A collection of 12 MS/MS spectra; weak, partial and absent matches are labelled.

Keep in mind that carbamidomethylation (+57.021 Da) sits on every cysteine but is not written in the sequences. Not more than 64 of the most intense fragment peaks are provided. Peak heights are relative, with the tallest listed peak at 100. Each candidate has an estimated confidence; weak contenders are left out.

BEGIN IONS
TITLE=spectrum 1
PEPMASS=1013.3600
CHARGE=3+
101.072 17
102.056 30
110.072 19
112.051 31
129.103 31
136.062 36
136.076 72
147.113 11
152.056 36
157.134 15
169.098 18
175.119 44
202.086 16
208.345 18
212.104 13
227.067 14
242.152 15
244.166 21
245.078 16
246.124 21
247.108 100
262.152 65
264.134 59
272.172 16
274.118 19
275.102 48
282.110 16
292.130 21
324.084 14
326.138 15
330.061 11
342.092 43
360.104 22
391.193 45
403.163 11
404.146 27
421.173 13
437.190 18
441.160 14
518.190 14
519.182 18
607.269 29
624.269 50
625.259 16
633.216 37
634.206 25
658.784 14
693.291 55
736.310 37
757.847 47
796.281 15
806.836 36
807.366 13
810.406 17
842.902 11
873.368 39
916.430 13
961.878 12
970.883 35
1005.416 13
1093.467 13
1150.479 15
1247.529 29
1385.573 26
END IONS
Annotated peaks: 136.076: imm. Y, 262.152: y(2), 264.134: a(2), 624.269: y(11)++, 275.102: b(2)-NH3, 391.193: y(3), 175.119: y(1), 342.092: internal EDD-H2O, 873.368: y(7), 736.310: y(6), 633.216: b(5)-H2O, 102.056: imm. E, 607.269: y(5), 1247.529: y(11), 404.146: b(3)-NH3, 634.206: b(5)-NH3, 360.104: internal EDD, 292.130: b(2), 110.072: imm. H, 274.118: b(2)-H2O, 437.190: y(7)++, 101.072: a(1), 245.078: internal ED, 1150.479: y(10), 796.281: b(6)-H2O, 518.190: b(4)-H2O, 227.067: internal ED-H2O, 658.784: y(12)-H3PO4++, 212.104: internal PGG, 421.173: b(3), 403.163: b(3)-H2O
Best candidate: QYEDDYPS(+79.97)DLDDSS(+79.97)PGGYHETDESR with an M+1 precursor
P(correct): 55%
Alternatives: QYEDDYPSDLDDS(+79.97)S(+79.97)PGGYHETDESR with an M+1 precursor (prob. 35%)
These differ only in where the modification sits.

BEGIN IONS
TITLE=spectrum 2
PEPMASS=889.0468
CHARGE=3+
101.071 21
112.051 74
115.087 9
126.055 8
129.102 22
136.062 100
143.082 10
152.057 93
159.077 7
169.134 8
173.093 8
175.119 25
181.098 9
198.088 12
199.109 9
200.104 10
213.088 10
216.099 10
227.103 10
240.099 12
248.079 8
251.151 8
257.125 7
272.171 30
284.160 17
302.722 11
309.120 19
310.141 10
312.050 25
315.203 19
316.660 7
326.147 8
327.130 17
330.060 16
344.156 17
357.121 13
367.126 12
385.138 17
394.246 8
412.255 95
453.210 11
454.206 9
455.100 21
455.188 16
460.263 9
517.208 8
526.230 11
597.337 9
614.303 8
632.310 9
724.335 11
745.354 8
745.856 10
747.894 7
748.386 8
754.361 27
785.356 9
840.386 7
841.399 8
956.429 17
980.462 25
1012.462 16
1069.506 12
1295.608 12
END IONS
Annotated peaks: 754.361: y(14)-H3PO4++, 175.119: y(1), 101.071: a(1), 344.156: b(3), 327.130: b(3)-NH3, 455.188: b(4)-NH3, 1012.462: y(20)-H3PO4++, 198.088: b(2)-H2O, 526.230: b(5)-NH3, 216.099: b(2), 632.310: y(5), 454.206: b(4)-H2O, 460.263: y(3), 326.147: b(3)-H2O, 614.303: y(5)-H2O, 316.660: y(5)++
Best candidate: QSQQAPGSGAM(+15.99)PPT(+79.97)PIGSEDGDRER with an M+1 precursor
P(correct): 60%
Alternatives: QSQQAPGSGAM(+15.99)PPTPIGS(+79.97)EDGDRER with an M+1 precursor (prob. 25%)
These differ only in where the modification sits.

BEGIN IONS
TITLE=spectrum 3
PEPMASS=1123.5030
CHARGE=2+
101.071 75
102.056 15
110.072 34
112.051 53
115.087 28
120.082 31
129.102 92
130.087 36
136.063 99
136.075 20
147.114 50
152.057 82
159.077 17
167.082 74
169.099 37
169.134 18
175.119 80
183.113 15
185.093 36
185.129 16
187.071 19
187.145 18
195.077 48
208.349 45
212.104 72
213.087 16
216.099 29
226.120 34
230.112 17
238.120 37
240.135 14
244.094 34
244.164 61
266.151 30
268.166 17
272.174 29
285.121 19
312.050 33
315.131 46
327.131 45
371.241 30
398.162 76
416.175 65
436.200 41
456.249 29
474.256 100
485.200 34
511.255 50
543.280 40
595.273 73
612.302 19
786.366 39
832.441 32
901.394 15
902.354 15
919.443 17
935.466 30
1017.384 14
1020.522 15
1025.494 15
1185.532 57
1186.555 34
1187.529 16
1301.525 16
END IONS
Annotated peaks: 474.256: y(4), 129.102: y(1)-H2O, 398.162: b(4)-H2O, 101.071: imm. Q, 416.175: b(4), 147.114: y(1), 511.255: b(5)-H2O, 315.131: b(3), 543.280: y(5)-H3PO4, 130.087: y(1)-NH3, 456.249: y(4)-H2O, 187.071: b(2), 159.077: a(2), 1301.525: y(13), 902.354: y(8), 102.056: imm. E, 1017.384: y(9)
Best candidate: ADQTLSNTLGGAVDSSSS(+79.97)PTEK with an M+1 precursor
P(correct): 80%

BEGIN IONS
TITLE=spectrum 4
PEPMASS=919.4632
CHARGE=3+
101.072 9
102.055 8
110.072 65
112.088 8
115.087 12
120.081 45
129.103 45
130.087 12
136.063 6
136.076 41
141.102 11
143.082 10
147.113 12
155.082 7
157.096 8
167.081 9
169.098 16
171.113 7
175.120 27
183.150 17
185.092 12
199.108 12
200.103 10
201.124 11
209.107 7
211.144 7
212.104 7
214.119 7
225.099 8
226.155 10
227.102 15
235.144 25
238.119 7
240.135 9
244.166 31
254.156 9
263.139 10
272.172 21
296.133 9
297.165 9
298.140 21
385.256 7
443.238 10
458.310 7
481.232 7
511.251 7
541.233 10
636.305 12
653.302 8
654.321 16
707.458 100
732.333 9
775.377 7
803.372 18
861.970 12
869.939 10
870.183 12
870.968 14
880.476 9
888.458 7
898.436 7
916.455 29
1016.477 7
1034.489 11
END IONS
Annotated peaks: 707.458: y(6), 110.072: imm. H, 136.076: imm. Y, 916.455: b(9), 175.120: y(1), 235.144: a(2), 272.172: y(2), 803.372: b(8), 183.150: internal LP-CO, 654.321: b(13)-H2O++, 870.968: y(16)-H3PO4++, 199.108: internal PT, 226.155: internal PK, 263.139: b(2), 732.333: b(7), 225.099: internal SH, 112.088: imm. R-NH3, 511.251: internal PPTNT, 211.144: internal LP, 775.377: a(8), 171.113: internal PT-CO, 888.458: a(9), 898.436: b(9)-H2O, 385.256: y(3)
Best candidate: YVSGTSHALPPTNTHTTTT(+79.97)PPKLPR with an M+2 precursor
P(correct): 40%
Alternatives: YVSGTSHALPPTNTHTT(+79.97)TTPPKLPR with an M+2 precursor (prob. 15%); YVSGTSHALPPTNTHT(+79.97)TTTPPKLPR with an M+2 precursor (prob. 10%); YVSGTSHALPPTNT(+79.97)HTTTTPPKLPR with an M+2 precursor (prob. 10%)
These differ only in where the modification sits.

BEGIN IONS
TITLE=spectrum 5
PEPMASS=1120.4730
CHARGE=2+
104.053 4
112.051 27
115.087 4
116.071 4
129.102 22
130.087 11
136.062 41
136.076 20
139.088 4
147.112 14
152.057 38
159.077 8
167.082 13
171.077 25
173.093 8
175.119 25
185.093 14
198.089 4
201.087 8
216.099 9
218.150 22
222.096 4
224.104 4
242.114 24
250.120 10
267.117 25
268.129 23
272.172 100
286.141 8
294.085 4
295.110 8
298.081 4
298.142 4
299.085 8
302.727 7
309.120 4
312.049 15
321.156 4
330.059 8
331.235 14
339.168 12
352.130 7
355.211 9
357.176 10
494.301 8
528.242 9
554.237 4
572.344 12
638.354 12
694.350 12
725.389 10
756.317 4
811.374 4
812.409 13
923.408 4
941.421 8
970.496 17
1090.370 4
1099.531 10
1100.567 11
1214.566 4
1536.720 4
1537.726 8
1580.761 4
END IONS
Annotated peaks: 171.077: b(2)-H2O, 242.114: b(3)-H2O, 268.129: internal PST-H2O, 218.150: y(2), 129.102: y(1)-H2O, 136.076: imm. Y, 970.496: y(10), 147.112: y(1), 331.235: y(3), 812.409: y(8), 638.354: y(6), 339.168: b(4)-H2O, 130.087: y(1)-NH3, 1099.531: y(11), 725.389: y(7), 357.176: b(4), 528.242: internal PSTAGN, 286.141: internal PST, 494.301: y(4), 941.421: y(20)-H3PO4++, 1214.566: y(12)
Best candidate: STAPSTAGNS(+79.97)ADEGTSSGSYLAK with an M+1 precursor
P(correct): 65%
Alternatives: STAPST(+79.97)AGNSADEGTSSGSYLAK with an M+1 precursor (prob. 15%); STAPS(+79.97)TAGNSADEGTSSGSYLAK with an M+1 precursor (prob. 10%)
These differ only in where the modification sits.

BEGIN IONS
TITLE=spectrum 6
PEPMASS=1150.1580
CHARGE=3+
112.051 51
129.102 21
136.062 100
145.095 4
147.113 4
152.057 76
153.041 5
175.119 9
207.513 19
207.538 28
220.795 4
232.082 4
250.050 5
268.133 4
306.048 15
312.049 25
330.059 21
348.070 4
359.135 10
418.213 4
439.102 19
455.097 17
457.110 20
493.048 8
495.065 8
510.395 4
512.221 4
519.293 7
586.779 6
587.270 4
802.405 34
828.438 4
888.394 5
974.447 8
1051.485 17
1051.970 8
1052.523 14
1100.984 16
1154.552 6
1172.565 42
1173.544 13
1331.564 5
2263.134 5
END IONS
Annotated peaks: 1172.565: y(12), 802.405: y(8), 129.102: b(2)++, 175.119: y(1), 974.447: y(10), 519.293: y(5), 1154.552: y(12)-H2O, 586.779: y(12)++
Best candidate: KKPTFS(+79.97)NAGSGSGNGNGDDTTSDPTGDGPEATATR with an M+1 precursor
P(correct): 10%
Alternatives: KKPTFSNAGS(+79.97)GSGNGNGDDTTSDPTGDGPEATATR with an M+1 precursor (prob. 10%); KKPTFSNAGSGS(+79.97)GNGNGDDTTSDPTGDGPEATATR with an M+1 precursor (prob. 10%); KKPTFSNAGSGSGNGNGDDTTS(+79.97)DPTGDGPEATATR with an M+1 precursor (prob. 10%)
These differ only in where the modification sits.

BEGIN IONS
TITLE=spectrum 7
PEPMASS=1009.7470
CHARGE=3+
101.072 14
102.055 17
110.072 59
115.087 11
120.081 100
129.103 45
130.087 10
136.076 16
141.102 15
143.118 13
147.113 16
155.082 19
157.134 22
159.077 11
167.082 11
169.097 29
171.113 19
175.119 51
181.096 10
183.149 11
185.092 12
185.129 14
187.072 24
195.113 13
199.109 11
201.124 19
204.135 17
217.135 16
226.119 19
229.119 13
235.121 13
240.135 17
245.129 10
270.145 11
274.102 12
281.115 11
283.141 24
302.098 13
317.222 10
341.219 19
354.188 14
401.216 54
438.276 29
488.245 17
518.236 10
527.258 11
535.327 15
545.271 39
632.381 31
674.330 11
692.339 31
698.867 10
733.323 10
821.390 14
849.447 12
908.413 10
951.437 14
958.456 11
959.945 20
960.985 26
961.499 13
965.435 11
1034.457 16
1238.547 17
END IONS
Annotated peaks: 120.081: imm. F, 401.216: y(3), 175.119: y(1), 545.271: y(5), 692.339: y(6), 157.134: a(2), 488.245: y(4), 1238.547: y(12)-H3PO4, 102.055: imm. E, 1034.457: y(10)-H3PO4, 185.129: b(2), 302.098: internal GED, 274.102: internal SGE, 674.330: y(6)-H2O, 527.258: y(5)-H2O, 965.435: y(9), 908.413: y(8)
Best candidate: ALSGESMLDAVEGEDGEGFS(+79.97)GSEFGSPER with an M+1 precursor
P(correct): 90%
Formula: C122H185N32O54PS
Intensity explained: 36%

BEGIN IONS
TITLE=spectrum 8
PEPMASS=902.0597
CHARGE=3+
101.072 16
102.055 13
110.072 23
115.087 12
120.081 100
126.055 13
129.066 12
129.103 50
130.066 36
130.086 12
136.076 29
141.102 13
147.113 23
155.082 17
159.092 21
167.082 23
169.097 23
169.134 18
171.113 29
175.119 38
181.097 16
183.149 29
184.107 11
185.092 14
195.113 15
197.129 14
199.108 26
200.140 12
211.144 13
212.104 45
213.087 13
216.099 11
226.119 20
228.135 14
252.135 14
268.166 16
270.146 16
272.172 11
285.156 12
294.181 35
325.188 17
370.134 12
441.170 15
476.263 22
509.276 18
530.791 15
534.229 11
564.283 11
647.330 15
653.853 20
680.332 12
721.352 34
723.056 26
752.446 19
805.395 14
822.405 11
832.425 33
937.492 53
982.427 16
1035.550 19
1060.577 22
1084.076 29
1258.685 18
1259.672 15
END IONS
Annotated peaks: 120.081: imm. F, 129.103: y(1)-H2O, 294.181: y(2), 721.352: y(6), 147.113: y(1), 509.276: y(4), 982.427: y(8), 101.072: imm. Q, 102.055: imm. E, 130.086: y(1)-NH3, 822.405: y(7)
Best candidate: S(+79.97)SSGTVKFDETFNIQCTPDSQFK with an M+1 precursor
P(correct): 40%
Alternatives: SSSGTVKFDET(+79.97)FNIQCTPDSQFK with an M+1 precursor (prob. 15%); SS(+79.97)SGTVKFDETFNIQCTPDSQFK with an M+1 precursor (prob. 10%); SSSGT(+79.97)VKFDETFNIQCTPDSQFK with an M+1 precursor (prob. 10%)
These differ only in where the modification sits.

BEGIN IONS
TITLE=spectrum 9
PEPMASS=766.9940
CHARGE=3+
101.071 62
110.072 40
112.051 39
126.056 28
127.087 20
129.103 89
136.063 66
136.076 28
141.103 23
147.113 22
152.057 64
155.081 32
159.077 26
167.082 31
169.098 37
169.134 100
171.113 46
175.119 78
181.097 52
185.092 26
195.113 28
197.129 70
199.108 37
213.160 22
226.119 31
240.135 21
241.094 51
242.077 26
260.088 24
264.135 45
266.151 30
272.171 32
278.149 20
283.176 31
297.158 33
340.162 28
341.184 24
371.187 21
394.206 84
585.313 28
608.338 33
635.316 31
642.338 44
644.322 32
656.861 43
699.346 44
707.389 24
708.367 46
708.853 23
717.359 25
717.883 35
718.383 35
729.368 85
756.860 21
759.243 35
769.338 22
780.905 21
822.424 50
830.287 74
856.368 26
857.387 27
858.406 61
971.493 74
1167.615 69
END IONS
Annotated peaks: 129.103: y(1)-H2O, 830.287: b(7), 101.071: imm. Q, 110.072: imm. H, 759.243: b(6), 136.076: imm. Y, 856.368: y(8), 147.113: y(1), 769.338: y(7)
Best candidate: HSYY(+79.97)GAALQPTTASGSGYEEK with an M+2 precursor
P(correct): 25%
Alternatives: HSY(+79.97)YGAALQPTTASGSGYEEK with an M+2 precursor (prob. 20%)
These differ only in where the modification sits.

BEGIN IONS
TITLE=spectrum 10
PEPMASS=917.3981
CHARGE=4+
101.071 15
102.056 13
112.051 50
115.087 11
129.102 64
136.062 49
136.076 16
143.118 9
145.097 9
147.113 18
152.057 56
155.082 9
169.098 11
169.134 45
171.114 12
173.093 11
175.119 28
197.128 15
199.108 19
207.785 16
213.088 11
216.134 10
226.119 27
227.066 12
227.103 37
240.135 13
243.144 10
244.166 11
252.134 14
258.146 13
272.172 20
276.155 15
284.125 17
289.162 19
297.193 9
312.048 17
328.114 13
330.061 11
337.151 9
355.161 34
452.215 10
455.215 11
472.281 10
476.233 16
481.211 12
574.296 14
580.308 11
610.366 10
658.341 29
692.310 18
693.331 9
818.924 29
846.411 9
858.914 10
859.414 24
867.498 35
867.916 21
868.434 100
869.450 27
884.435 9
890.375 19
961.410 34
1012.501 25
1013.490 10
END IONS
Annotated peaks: 129.102: y(1)-H2O, 961.410: y(9)-H3PO4, 658.341: b(6), 1012.501: b(9), 199.108: b(2)-NH3, 890.375: y(8)-H3PO4, 147.113: y(1), 692.310: y(6), 476.233: y(4), 101.071: imm. Q, 276.155: y(2), 258.146: y(2)-H2O, 102.056: imm. E, 481.211: y(9)-H3PO4++, 216.134: b(2), 884.435: b(8)
Best candidate: SKLEAEPEQPEEEEEKPEQEAAVAS(+79.97)ESEAEEK with an M+1 precursor
P(correct): 85%
Formula: C148H234N37O69P
Intensity explained: 25%

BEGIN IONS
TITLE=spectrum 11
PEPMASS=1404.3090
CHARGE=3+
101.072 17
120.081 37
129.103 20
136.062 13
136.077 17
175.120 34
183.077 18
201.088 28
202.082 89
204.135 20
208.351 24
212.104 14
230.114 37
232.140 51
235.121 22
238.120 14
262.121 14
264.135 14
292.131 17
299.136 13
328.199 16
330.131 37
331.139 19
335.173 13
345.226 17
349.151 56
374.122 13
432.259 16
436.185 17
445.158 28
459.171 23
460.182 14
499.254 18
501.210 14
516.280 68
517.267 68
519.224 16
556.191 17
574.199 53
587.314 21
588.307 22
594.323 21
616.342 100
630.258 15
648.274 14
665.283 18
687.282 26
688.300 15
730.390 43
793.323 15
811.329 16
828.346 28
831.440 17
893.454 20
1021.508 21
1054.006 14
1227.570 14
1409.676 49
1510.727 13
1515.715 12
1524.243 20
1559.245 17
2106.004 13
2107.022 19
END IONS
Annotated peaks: 616.342: y(6), 202.082: b(2), 349.151: b(3), 232.140: y(2), 1409.676: y(12), 730.390: y(7), 120.081: imm. F, 230.114: internal TQ, 175.120: y(1), 828.346: b(7), 235.121: internal PH, 1021.508: y(9), 594.323: internal PPATQV, 1524.243: y(28)++, 893.454: y(8), 2107.022: y(19) M+1, 331.139: b(3)-H2O, 665.283: b(6), 436.185: b(4), 345.226: y(3), 136.077: imm. Y, 101.072: imm. Q, 292.131: internal QY, 519.224: b(5)-H2O, 432.259: y(4), 811.329: b(7)-NH3, 328.199: y(3)-NH3, 1227.570: y(22)++, 264.135: internal QY-CO, 262.121: internal NF, 648.274: b(6)-NH3, 212.104: internal NP, 299.136: internal NPS, 2106.004: y(19), 1510.727: y(13), 1515.715: y(28)-NH3++
Best candidate: SNFSTQYPAS(+79.97)PPATQVPHNPGGQQQTPYQQYNPSSLGR with an M+1 precursor
P(correct): 85%
Formula: C180H266N53O63P
Intensity explained: 59%

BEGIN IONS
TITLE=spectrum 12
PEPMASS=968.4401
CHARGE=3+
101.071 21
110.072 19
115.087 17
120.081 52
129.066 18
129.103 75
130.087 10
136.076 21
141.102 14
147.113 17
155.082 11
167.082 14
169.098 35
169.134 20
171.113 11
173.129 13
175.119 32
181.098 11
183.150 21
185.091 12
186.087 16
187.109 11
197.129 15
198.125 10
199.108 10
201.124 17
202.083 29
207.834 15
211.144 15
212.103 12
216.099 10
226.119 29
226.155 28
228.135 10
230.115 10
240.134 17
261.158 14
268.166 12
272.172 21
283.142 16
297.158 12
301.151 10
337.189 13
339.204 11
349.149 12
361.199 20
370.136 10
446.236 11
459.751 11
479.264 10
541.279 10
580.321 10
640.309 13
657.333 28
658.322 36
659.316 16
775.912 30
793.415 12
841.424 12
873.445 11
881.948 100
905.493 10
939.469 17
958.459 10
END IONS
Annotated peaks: 881.948: y(16)++, 175.119: y(1), 775.912: y(14)++, 202.083: internal GGS, 101.071: a(2), 272.172: y(2), 136.076: imm. Y, 129.066: b(2), 939.469: y(17)++, 186.087: b(3), 873.445: y(16)-NH3++, 459.751: y(9)++, 541.279: y(10)++, 370.136: b(5)-H2O
Best candidate: AGGSDELS(+79.97)NIDPDENLLYGVYGGRGPR with an M+2 precursor
P(correct): 60%
Alternatives: AGGS(+79.97)DELSNIDPDENLLYGVYGGRGPR with an M+2 precursor (prob. 25%)
These differ only in where the modification sits.

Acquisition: Organism of origin: Neurospora crassa. Digest: trypsin. The measurements were made on Q Exactive.